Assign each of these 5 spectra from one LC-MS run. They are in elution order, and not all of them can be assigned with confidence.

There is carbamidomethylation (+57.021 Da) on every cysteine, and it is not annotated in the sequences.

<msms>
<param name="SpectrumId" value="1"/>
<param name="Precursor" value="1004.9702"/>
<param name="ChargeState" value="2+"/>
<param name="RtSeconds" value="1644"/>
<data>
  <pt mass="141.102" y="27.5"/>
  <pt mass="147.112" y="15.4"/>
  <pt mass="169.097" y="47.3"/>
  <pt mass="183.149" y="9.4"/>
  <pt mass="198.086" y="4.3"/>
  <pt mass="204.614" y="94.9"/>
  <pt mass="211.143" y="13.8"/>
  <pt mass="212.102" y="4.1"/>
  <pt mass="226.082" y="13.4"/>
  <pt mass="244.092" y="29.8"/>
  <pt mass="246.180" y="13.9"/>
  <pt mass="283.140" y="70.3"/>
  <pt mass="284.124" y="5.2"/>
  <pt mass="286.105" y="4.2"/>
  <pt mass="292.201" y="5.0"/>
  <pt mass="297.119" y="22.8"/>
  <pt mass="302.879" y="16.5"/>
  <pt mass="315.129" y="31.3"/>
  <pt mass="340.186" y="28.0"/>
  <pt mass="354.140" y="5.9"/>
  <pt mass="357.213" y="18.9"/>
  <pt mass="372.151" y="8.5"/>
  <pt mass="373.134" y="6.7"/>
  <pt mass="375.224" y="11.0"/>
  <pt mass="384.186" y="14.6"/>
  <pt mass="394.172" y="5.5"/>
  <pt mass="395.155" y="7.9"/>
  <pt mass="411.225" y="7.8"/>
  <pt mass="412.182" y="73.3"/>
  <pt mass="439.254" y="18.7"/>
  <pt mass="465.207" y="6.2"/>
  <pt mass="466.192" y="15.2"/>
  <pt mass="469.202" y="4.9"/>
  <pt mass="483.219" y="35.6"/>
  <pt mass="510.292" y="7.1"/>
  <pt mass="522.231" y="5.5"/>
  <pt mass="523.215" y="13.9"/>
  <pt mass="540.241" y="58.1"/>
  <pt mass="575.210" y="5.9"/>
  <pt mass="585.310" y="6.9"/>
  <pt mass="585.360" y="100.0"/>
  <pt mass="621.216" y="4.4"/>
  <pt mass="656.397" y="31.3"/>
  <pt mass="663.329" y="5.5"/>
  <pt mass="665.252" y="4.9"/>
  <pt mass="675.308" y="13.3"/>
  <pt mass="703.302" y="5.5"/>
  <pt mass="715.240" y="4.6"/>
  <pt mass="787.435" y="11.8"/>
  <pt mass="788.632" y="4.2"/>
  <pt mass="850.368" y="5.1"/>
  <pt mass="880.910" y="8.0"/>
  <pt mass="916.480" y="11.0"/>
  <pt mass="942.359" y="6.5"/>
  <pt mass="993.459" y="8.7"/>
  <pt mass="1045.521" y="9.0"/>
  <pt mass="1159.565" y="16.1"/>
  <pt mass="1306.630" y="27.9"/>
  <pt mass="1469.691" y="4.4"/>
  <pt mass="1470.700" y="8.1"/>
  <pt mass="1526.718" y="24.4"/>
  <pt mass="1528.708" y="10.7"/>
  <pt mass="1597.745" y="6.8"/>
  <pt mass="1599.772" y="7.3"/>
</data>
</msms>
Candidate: (+26)-AANEAGYFNEEMAPIEVK, moderate, 65% or another sequence or form, very weak, 35%
Marked peaks: 141.102 -> a2+ | 147.112 -> y1+ | 169.097 -> b2+ | 183.149 -> int(PI-CO) | 211.143 -> int(PI) | 226.082 -> int(NE-H2O) | 244.092 -> int(NE) | 246.180 -> y2+ | 283.140 -> b3+ | 297.119 -> int(ANE-H2O) | 315.129 -> int(ANE) | 340.186 -> int(PIE) | 357.213 -> y3-H2O+ | 372.151 -> int(NEAG) | 373.134 -> int(NEE) | 375.224 -> y3+ | 384.186 -> a4+ | 394.172 -> b4-H2O+ | 395.155 -> b4-NH3+ | 411.225 -> int(APIE) | 412.182 -> b4+ | 439.254 -> int(PIEV) | 465.207 -> b5-H2O+ | 466.192 -> b5-NH3+ | 483.219 -> b5+ | 522.231 -> b6-H2O+ | 523.215 -> b6-NH3+ | 540.241 -> b6+ | 585.360 -> y5+ | 656.397 -> y6+ | 675.308 -> a7+ | 703.302 -> b7+ | 787.435 -> y7+ | 850.368 -> b8+ | 916.480 -> y8+ | 1045.521 -> y9+ | 1159.565 -> y10+ | 1306.630 -> y11+ | 1469.691 -> y12+ | 1526.718 -> y13+ | 1597.745 -> y14+

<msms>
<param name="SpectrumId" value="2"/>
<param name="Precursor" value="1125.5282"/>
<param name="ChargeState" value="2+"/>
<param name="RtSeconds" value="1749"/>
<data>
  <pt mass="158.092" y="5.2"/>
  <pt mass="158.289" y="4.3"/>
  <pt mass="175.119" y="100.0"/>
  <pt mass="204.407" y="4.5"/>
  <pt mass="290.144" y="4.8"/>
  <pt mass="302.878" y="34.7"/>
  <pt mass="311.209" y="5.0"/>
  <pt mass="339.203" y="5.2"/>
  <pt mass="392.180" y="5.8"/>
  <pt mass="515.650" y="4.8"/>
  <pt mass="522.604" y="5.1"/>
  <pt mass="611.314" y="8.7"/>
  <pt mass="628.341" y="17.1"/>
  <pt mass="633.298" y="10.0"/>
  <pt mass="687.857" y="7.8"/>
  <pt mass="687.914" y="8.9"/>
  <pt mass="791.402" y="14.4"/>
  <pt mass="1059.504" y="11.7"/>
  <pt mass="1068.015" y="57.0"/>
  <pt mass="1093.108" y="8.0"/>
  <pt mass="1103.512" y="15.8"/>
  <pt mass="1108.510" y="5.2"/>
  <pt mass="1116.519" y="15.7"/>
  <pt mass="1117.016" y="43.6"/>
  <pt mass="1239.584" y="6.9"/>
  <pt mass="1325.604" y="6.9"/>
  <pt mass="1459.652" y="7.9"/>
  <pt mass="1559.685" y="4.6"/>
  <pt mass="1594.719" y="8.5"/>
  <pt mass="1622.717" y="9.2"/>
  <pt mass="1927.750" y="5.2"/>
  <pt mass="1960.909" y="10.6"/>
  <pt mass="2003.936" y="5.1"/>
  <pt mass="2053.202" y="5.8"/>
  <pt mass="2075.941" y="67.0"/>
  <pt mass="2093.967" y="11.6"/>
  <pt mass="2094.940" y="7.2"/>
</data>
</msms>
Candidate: unidentified

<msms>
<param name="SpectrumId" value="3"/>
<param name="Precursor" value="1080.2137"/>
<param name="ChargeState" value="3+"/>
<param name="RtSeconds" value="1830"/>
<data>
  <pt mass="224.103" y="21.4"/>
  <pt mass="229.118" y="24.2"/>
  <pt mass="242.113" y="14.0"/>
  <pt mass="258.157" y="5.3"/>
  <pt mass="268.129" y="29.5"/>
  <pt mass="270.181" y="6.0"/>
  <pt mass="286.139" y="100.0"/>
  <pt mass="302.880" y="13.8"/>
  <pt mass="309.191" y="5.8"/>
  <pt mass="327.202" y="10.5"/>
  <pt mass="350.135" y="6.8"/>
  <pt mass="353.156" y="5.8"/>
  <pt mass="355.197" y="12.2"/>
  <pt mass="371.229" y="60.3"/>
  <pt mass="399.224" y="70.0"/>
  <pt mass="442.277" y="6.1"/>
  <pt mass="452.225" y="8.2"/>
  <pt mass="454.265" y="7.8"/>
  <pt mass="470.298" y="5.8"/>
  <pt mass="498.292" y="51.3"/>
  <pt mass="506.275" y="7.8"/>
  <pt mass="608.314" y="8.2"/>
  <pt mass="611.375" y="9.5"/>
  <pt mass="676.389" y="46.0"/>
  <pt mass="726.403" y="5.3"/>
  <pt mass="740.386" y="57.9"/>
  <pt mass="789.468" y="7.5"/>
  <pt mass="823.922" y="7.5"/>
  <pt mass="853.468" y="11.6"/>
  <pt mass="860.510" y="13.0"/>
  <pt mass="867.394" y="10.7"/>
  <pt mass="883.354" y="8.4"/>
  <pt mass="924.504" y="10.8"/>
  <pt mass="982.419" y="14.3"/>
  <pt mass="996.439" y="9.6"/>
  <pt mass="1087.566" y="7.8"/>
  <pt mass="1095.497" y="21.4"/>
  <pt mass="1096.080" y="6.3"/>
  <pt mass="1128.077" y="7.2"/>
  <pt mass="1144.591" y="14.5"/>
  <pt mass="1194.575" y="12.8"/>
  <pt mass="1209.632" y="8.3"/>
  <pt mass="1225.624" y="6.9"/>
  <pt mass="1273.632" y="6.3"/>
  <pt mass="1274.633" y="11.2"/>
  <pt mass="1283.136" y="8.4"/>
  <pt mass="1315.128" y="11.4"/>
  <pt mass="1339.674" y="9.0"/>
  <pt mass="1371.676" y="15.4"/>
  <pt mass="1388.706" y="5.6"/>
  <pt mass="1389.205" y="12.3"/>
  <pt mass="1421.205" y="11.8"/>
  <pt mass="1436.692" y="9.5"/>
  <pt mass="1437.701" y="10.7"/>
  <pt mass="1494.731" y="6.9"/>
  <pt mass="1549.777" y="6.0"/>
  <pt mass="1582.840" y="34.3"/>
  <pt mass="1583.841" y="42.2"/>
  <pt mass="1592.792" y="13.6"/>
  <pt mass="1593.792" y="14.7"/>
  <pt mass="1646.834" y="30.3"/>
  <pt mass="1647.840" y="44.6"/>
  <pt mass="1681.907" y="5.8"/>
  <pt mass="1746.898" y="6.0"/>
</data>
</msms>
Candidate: (+26)-TTGIVLDSGDGVTHNVPIYEGYALPHAIM(ox)R, strong, 90%
Marked peaks: 229.118 -> b2+ | 258.157 -> y2-CH4SO+ | 268.129 -> b3-H2O+ | 270.181 -> int(GIV) | 286.139 -> b3+ | 350.135 -> int(YEG) | 353.156 -> int(THN) | 371.229 -> a4+ | 399.224 -> b4+ | 442.277 -> y4-CH4SO+ | 452.225 -> int(VTHN) | 470.298 -> a5+ | 498.292 -> b5+ | 506.275 -> y4+ | 611.375 -> b6+ | 676.389 -> y6-CH4SO+ | 726.403 -> b7+ | 740.386 -> y6+ | 789.468 -> y7-CH4SO+ | 823.922 -> y14++ | 853.468 -> y7+ | 860.510 -> y8-CH4SO+ | 924.504 -> y8+ | 1087.566 -> y9+ | 1144.591 -> y10+ | 1209.632 -> y11-CH4SO+ | 1273.632 -> y11+ | 1436.692 -> y12+ | 1437.701 -> y12+ 13C | 1549.777 -> y13+ | 1582.840 -> y14-CH4SO+ | 1583.841 -> y14-CH4SO+ 13C | 1592.792 -> b16+ | 1593.792 -> b16+ 13C | 1646.834 -> y14+ | 1647.840 -> y14+ 13C | 1681.907 -> y15-CH4SO+

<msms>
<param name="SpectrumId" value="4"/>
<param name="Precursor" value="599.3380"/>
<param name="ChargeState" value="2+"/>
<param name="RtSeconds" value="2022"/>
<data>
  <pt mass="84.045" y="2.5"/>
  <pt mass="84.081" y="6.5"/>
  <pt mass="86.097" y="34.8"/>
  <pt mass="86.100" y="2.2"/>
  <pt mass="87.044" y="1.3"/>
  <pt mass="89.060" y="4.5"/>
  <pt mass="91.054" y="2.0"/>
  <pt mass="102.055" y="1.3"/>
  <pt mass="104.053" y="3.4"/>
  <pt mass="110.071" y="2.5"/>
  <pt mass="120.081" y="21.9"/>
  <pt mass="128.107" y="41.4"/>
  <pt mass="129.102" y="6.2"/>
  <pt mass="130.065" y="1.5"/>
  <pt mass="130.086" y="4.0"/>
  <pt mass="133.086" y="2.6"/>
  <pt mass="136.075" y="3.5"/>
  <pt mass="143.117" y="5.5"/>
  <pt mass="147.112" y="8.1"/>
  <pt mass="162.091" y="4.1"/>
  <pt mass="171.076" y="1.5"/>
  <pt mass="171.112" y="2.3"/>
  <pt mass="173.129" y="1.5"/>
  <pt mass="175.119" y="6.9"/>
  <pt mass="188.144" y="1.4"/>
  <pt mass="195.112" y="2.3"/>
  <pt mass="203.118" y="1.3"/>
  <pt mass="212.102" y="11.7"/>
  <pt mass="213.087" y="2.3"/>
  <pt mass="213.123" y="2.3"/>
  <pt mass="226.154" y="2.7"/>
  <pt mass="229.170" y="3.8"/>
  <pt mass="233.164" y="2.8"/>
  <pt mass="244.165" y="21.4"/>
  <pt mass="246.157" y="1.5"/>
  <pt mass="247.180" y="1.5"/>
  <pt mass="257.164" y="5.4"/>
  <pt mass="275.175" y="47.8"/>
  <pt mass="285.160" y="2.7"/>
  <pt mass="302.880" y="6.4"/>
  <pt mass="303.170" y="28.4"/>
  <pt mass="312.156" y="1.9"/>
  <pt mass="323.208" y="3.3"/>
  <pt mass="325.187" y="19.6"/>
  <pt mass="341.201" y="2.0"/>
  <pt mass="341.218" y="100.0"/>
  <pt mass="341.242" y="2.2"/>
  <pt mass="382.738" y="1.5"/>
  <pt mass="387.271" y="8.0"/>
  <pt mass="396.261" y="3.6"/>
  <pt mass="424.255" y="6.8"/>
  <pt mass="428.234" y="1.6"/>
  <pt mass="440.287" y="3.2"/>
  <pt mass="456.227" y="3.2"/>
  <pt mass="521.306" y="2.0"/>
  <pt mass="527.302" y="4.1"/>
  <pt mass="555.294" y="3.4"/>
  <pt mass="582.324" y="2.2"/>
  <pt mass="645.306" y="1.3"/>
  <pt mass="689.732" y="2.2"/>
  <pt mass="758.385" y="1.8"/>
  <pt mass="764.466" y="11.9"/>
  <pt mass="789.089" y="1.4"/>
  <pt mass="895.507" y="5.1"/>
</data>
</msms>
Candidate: (ac)-LFMPNLVPPK, strong, 85% or another sequence or form, very weak, 15%
Marked peaks: 84.081 -> imm(K-NH3) | 86.097 -> imm(L/I) | 104.053 -> imm(M) | 120.081 -> imm(F) | 128.107 -> a1+ | 129.102 -> y1-H2O+ | 130.086 -> y1-NH3+ | 147.112 -> y1+ | 195.112 -> int(PP) | 212.102 -> int(PN) | 226.154 -> y2-H2O+ | 244.165 -> y2+ | 275.175 -> a2+ | 285.160 -> b2-H2O+ | 303.170 -> b2+ | 323.208 -> y3-H2O+ | 325.187 -> int(PNL) | 341.218 -> y3+ | 382.738 -> y7++ | 424.255 -> int(PNLV) | 440.287 -> y4+ | 456.227 -> int(MPNL) | 521.306 -> int(PNLVP) | 645.306 -> b5+ | 758.385 -> b6+ | 764.466 -> y7+ | 895.507 -> y8+

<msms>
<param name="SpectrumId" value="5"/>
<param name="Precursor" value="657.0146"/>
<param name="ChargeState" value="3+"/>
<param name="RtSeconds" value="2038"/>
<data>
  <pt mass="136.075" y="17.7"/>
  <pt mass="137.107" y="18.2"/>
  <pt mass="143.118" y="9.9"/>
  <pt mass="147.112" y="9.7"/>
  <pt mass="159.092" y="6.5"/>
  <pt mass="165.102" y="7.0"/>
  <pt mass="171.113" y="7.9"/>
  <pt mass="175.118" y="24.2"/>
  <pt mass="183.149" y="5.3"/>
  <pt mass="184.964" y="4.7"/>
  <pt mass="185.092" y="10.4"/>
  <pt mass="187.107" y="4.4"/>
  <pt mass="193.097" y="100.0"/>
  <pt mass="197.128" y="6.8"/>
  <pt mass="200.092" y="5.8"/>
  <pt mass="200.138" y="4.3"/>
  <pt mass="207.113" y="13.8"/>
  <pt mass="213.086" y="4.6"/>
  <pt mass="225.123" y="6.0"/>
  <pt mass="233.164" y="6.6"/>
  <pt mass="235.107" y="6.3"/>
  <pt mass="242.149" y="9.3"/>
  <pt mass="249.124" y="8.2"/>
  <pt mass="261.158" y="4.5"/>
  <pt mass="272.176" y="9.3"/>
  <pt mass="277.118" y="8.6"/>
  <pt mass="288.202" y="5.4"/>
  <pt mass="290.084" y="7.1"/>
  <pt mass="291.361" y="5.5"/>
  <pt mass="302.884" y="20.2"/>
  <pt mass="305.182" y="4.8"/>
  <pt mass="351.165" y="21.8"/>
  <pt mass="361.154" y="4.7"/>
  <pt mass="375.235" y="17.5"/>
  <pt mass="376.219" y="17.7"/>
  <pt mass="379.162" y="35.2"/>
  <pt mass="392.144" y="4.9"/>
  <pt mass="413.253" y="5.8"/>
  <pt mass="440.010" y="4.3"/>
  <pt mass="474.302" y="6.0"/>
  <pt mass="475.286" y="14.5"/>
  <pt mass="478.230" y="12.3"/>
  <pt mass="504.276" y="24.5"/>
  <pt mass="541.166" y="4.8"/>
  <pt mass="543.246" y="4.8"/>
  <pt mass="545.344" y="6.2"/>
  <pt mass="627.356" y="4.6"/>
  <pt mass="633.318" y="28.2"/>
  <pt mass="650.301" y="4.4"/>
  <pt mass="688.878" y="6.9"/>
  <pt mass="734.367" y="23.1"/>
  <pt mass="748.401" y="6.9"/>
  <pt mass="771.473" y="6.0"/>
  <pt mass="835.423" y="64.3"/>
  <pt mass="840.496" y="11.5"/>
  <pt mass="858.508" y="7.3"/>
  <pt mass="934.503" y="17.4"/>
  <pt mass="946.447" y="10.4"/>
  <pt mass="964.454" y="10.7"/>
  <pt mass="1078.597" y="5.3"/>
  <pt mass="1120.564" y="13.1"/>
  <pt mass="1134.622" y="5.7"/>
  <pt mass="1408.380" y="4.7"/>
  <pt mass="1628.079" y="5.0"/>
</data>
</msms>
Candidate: (ac)-KLFIGGLSFETTEESLR, strong, 85% or another sequence or form, very weak, 15%
Marked peaks: 143.118 -> a1+ | 171.113 -> b1+ | 175.118 -> y1+ | 288.202 -> y2+ | 375.235 -> y3+ | 413.253 -> b3-H2O+ | 504.276 -> y4+ | 633.318 -> y5+ | 734.367 -> y6+ | 771.473 -> b7+ | 840.496 -> b8-H2O+ | 858.508 -> b8+ | 946.447 -> y8-H2O+ | 964.454 -> y8+ | 1134.622 -> b10+

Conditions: Taxon: Mus musculus. The sample: genotype: wild type; treatment: IgG control pull-down. Cleaved with trypsin. Spectra were recorded on Q Exactive using HCD fragmentation.